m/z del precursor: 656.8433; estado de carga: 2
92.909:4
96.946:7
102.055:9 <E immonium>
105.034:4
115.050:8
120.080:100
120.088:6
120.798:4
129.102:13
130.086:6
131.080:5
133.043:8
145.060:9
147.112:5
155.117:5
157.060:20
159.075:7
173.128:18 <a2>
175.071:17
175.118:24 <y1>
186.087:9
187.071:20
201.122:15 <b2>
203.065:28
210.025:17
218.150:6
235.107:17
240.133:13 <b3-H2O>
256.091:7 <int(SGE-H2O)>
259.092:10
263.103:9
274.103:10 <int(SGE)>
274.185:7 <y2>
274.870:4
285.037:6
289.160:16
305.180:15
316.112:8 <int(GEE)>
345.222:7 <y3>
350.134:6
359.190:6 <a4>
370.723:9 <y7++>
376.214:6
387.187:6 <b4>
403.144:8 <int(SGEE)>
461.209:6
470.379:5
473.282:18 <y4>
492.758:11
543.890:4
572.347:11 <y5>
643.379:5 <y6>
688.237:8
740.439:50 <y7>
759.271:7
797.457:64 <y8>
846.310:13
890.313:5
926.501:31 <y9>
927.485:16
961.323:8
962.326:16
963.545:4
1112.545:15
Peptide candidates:
1) LSGEEGPAVQAVR, 99%
Mods: none
Precursor error: -4.7 ppm
Share of listed intensity explained: 39%
Bond coverage: 10 of 12
From protein: Putative pre-16S rRNA nuclease (yqgF, A0A0K2GDI2)
Residues: 65-77
Precursor neutral mass: 1311.672 Da
Order not fixed by the main ion series: L1-S2, G3-E4

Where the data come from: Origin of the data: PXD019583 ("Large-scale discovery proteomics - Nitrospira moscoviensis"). The specimen is from Nitrospira moscoviensis. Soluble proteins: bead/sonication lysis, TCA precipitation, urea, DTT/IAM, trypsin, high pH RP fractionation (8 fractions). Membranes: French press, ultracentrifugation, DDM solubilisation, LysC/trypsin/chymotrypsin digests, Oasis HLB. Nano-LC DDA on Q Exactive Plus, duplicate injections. Sample conditions: run type: fraction series; strain: M-1; genome: NZ_CP011801.1; material: cells; medium: NOB mineral salts medium with nitrite; setting: membrane bioreactor, steady state; extract: soluble protein fraction, high pH reversed-phase fractionated; fraction: high pH fraction 2. The protease here was trypsin.